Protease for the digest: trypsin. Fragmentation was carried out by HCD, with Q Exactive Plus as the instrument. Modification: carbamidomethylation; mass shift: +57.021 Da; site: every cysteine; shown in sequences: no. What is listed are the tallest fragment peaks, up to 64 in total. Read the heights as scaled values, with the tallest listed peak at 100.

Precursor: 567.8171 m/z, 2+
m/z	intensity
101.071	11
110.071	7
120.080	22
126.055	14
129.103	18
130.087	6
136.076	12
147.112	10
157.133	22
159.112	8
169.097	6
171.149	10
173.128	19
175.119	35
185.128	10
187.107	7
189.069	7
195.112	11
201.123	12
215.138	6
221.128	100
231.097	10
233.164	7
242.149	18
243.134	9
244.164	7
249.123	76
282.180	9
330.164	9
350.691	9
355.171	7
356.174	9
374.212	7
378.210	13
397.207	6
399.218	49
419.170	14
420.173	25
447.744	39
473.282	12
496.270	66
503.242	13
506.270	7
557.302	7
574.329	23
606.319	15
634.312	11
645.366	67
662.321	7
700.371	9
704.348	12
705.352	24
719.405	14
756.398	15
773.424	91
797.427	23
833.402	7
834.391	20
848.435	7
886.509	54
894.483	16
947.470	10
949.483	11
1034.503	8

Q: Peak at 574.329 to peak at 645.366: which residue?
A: Subtraction gives 71.037, which matches the residue mass of alanine (A) (71.037).

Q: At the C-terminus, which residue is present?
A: R = arginine.

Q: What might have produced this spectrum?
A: TFIQATQAVR
Confidence in the match: secure, 99%
Other contenders: -

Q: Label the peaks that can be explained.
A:
175.119 → y1 +R
473.282 → y4 +QAV
574.329 → y5 +T
645.366 → y6 +A
773.424 → y7 +Q
886.509 → y8 +I
249.123 → b2 +TF
557.302 → y5-17
756.398 → y7-17
378.210 → y7-18^2
221.128 → a2
242.149 → int(IQ)
101.071 → immonium Q
120.080 → immonium F